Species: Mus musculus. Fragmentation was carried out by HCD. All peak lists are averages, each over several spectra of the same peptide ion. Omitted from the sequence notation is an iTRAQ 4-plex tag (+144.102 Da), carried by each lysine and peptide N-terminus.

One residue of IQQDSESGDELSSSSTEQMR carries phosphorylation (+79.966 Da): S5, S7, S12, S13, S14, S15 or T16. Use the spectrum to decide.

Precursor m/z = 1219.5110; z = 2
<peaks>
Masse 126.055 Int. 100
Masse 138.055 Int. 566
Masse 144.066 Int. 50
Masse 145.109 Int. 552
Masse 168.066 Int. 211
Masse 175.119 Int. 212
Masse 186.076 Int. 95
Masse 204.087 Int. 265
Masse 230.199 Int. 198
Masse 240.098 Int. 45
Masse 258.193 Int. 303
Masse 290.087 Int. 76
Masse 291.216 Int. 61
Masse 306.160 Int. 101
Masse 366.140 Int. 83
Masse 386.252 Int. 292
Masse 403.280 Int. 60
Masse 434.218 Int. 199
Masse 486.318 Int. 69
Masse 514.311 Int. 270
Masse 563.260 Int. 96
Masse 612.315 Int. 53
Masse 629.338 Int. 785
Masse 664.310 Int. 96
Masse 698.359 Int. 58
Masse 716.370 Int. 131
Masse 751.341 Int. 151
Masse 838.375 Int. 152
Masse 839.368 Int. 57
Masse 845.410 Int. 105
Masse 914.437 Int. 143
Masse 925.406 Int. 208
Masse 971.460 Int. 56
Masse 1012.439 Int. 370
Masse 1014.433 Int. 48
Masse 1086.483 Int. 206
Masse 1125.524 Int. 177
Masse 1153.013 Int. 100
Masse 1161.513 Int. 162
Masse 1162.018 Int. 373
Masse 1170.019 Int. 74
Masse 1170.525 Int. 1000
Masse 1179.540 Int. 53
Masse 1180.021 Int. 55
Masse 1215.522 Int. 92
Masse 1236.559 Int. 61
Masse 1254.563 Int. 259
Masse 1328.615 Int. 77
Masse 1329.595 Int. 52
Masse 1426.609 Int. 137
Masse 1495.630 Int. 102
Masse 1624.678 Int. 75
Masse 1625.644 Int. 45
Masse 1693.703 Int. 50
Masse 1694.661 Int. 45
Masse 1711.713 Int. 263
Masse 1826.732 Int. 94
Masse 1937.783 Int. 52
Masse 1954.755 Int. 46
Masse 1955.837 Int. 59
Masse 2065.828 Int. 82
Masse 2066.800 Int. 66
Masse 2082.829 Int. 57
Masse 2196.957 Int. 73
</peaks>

Fits S7, not S5: b5 at 716.370 and b6 at 845.410. With the modification on S7 there is a fit to y10 at 1125.524 and y11 at 1254.563; with it on S12 there is not. The site that agrees with y8 at 925.406, y10 at 1125.524 and y11 at 1254.563 is S7 and not S13. site: S7 | peptide: IQQDSES(+79.97)GDELSSSSTEQMR.

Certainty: firm, 99%
Assigned peaks: 145.109 = cleaved tag, 175.119 = y1, 230.199 = a1, 258.193 = b1, 306.160 = y2, 386.252 = b2, 434.218 = y3, 486.318 = a3, 514.311 = b3, 563.260 = y4, 612.315 = b4-NH3, 629.338 = b4, 664.310 = y5, 698.359 = b5-H2O, 716.370 = b5, 751.341 = y6, 838.375 = y7, 839.368 = y7 iso1, 845.410 = b6, 914.437 = b7-H3PO4, 925.406 = y8, 971.460 = b8-H3PO4, 1086.483 = b9-H3PO4, 1125.524 = y10, 1170.525 = parent-H3PO4 2+, 1215.522 = b10-H3PO4, 1236.559 = y11-H2O, 1254.563 = y11, 1328.615 = b11-H3PO4, 1624.678 = y15-H3PO4, 1711.713 = y16-H3PO4, 1826.732 = y17-H3PO4